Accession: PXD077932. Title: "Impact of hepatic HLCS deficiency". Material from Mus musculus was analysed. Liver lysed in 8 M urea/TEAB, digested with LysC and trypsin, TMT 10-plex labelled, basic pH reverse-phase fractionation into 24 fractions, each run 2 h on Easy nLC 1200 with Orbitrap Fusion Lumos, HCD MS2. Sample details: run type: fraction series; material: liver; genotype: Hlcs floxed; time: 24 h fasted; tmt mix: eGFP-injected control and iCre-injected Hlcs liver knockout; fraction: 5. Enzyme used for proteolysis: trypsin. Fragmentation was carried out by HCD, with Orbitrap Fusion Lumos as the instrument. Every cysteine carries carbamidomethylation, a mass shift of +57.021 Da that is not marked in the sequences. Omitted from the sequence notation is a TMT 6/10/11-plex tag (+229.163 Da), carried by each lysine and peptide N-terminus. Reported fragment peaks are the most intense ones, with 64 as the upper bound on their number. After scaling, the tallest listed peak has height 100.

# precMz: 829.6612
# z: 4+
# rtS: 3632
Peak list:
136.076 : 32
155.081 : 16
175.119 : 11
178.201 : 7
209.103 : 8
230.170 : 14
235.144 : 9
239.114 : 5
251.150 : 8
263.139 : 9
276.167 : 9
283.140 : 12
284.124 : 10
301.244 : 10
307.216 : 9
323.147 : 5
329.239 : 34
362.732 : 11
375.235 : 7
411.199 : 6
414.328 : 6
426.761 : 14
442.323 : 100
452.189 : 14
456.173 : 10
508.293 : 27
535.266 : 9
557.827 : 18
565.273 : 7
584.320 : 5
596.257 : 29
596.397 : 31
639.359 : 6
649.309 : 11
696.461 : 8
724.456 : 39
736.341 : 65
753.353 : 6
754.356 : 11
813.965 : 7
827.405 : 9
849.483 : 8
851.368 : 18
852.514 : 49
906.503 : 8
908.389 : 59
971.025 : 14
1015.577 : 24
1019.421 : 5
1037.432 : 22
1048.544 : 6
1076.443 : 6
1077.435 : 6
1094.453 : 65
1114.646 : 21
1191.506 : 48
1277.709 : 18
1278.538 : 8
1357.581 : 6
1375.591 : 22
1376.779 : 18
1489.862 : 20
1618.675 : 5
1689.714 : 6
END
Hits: {"VLPGQQYVYVLHANEPSPGEGDSNCVTR": "99%"}
Molecular formula: C141[13C]4H224N39[15N]O47S | Explained intensity: 87% | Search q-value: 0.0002 | Source protein: Ceruloplasmin (Cp, Q61147) | Position in protein: 149-176 | Protein's organism: Mus musculus
Annotated peaks:
imm(Y)	136.076
internal-PG	155.081
y1	175.119
internal-HA	209.103
intact tag	230.170
internal-YV-28	235.144
internal-LH	251.150
internal-YV	263.139
y2	276.167
internal-PGQ	283.140
internal-PGE	284.124
a1	301.244
internal-HAN	323.147
b1	329.239
y3	375.235
internal-PGQQ	411.199
a2	414.328
b2	442.323
internal-HANE	452.189
internal-PGEGD	456.173
y4	535.266
y11^2+	596.257
b4	596.397
y5	649.309
a5	696.461
b5	724.456
y6	736.341
b12^2+	813.965
b13^2+	849.483
y7	851.368
b6	852.514
b14^2+	906.503
y8	908.389
b15^2+	971.025
b7	1015.577
y9-18	1019.421
y9	1037.432
y10-18	1076.443
y10-17	1077.435
y10	1094.453
b8	1114.646
y11	1191.506
b9	1277.709
y12	1278.538
y13-18	1357.581
y13	1375.591
b10	1376.779
b11	1489.862
y15	1618.675
y16	1689.714